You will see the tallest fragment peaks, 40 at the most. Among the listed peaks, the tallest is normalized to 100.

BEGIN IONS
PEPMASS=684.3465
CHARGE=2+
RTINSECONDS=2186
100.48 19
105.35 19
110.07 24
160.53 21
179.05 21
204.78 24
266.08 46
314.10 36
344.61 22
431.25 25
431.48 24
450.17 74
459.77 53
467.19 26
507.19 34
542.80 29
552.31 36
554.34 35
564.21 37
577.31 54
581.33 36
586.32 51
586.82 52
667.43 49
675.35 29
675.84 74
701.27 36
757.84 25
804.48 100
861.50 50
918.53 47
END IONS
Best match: RVLGQLHGGPSSC(cam) [99%]
Error: +0.6 ppm
Bonds covered: 7 of 12
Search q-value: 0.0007
Measured neutral mass: 1366.678 Da
Order not shown by the fragments: R1-Q5, P10-S11
Peak identities:
mz,ion
179.05,y_1
266.08,y_2
450.17,y_4
507.19,y_5
564.21,y_6
701.27,y_7
554.34,b_5
667.43,b_6
804.48,b_7
861.50,b_8
431.25,b_8 2+
918.53,b_9
459.77,b_9 2+
542.80,b_11-H2O 2+
586.32,b_12-H2O 2+
675.84,precursor-NH3 2+
110.07,H immonium
586.82,b_12-H2O 2+ isotope

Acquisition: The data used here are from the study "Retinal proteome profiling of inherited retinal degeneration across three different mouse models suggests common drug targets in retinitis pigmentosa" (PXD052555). The sample under study is from Mus musculus. Retinal proteomes of inherited retinal degeneration mouse models were compared with age- and sex-matched wild-type mice to find shared disease pathways and possible drug targets in retinitis pigmentosa. This set holds the rd10 cohort reared in darkness to postnatal day 28, then moved to cyclic light and sampled at postnatal day 38, with 6 rd10 and 6 wild-type retinas analysed by data-dependent acquisition. Enzyme used for proteolysis: trypsin. Acquired on Q Exactive with HCD.